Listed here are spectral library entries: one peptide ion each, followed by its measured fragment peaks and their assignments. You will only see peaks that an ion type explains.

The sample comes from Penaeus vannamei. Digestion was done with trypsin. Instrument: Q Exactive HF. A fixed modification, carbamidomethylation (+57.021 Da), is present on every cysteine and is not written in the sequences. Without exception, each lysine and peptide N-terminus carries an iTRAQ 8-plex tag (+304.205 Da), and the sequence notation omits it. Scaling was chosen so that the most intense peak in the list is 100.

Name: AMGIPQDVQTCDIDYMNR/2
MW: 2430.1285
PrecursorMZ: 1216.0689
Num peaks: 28
175.119 11 y1
226.119 3 internal PQ
272.135 4 y2-NH3
289.161 3 y2
341.145 7 internal PQD
348.250 8 a1
376.244 64 b1
420.202 3 y3
440.214 3 internal PQDV
479.291 8 a2
507.285 25 b2
536.311 3 a3
564.307 100 b3
583.265 51 y4
649.396 37 a4
677.391 64 b4
698.291 5 y5
811.377 21 y6
926.406 3 y7
1017.530 8 b7
1086.431 3 y8
1116.608 4 b8
1187.479 5 y9
1315.540 5 y10
1414.608 12 y11
1529.635 3 y12
1737.729 4 y14-NH3
1754.748 35 y14
Assignment confidence: 99%

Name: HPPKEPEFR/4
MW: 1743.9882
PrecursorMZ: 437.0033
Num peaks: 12
110.071 100 immonium H
175.119 19 y1
221.638 9 b1^2
322.186 16 y2
402.896 7 y7^3
414.274 15 a1
435.246 25 y8^3
442.270 23 b1
548.279 15 y4
555.320 5 y6^2
603.842 24 y7^2
652.374 7 y8^2
Assignment confidence: 98%

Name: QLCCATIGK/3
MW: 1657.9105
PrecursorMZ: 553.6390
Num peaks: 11
133.043 20 immonium C(cam)
305.208 22 intact tag
433.265 39 b1
451.315 100 y1
508.334 67 y2
546.351 26 b2
621.418 16 y3
706.380 11 b3
722.470 11 y4
866.408 7 b4
1020.480 11 b6-H2O
Assignment confidence: 90%

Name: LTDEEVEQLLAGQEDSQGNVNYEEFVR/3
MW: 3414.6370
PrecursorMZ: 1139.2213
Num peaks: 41
101.071 22 immonium Q
102.055 16 immonium E
129.066 18 internal AG
175.119 66 y1
185.129 7 internal LA
186.088 23 internal GQ
216.098 7 internal SQ
229.118 16 internal EV
240.098 36 internal EQ-H2O
242.150 8 internal QL
257.124 11 internal AGQ
258.108 42 internal EQ
274.187 22 y2
315.130 8 internal GQE
357.177 13 internal VEQ
386.168 7 internal AGQE
418.295 48 b1
421.256 44 y3
519.344 14 b2
550.299 40 y4
634.370 36 b3
679.342 38 y5
763.413 23 b4
842.407 30 y6
892.455 100 b5
939.420 8 y7-NH3
991.524 97 b6
1055.516 23 y8
1120.567 54 b7
1169.560 17 y9
1220.637 6 a8
1226.582 58 y10
1248.625 80 b8
1354.643 11 y11
1361.709 47 b9
1441.675 21 y12
1474.795 26 b10
1545.836 15 b11
1556.700 20 y13
1685.733 11 y14
1870.832 10 y16
Assignment confidence: 99%

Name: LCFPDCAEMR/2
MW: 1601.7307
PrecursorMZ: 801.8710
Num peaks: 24
133.042 5 immonium C(cam)
158.093 10 y1-NH3
175.119 38 y1
289.132 10 y2-NH3
306.159 71 y2
361.116 6 internal CAE
373.117 7 internal PDC
435.202 4 y3
439.680 6 y7^2
444.152 8 internal PDCA
506.239 7 y4
550.328 11 a2
573.193 10 internal PDCAE
578.321 35 b2
649.245 7 y5-NH3
666.270 100 y5
697.394 19 a3
725.391 27 b3
781.298 6 y6
861.323 9 y7-NH3
878.350 70 y7
1025.418 30 y8
1185.446 74 y9
1297.577 12 b8
Assignment confidence: 99%